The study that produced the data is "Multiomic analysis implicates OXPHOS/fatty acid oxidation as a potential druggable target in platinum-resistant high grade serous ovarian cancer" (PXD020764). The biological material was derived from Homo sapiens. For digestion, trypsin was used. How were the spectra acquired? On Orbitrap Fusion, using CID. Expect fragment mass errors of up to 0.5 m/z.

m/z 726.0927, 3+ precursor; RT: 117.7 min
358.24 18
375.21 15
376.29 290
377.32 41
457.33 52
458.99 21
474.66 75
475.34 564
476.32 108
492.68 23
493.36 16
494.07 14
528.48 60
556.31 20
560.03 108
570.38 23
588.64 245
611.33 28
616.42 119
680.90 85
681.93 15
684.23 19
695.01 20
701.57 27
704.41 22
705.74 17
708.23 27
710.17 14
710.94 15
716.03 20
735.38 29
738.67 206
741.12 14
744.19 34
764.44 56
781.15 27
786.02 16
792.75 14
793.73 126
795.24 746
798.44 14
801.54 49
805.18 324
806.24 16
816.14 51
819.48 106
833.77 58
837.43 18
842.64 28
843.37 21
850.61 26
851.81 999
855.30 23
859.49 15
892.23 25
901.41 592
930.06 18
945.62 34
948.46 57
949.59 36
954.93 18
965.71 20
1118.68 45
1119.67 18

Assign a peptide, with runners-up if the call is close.
[TMT6plex]-GSTPYGGVK[Acetyl]LEDLIVK[TMT6plex]
Certainty: secure

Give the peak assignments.
y(1) (376.29), y(3) (588.64), y(4) (701.57), b(5) (735.38), b(8) (948.46), b(9) (1118.68), b(9)^2 (560.03), b(10)^2 (616.42), b(11)^2 (680.90), b(12)^2 (738.67), b(13)^2 (795.24), b(15)^2 (901.41), y(3)-H2O (570.38), y(2) or b(3) (475.34), y(13)^2 or b(14)^2 (851.81), y(1)+i (377.32), b(8)+i (949.59), b(9)+i (1119.67)

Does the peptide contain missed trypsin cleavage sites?
None.

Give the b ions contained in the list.
b5, b8, b9, b10, b11, b12, b13 and b15.

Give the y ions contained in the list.
y1, y3 and y4.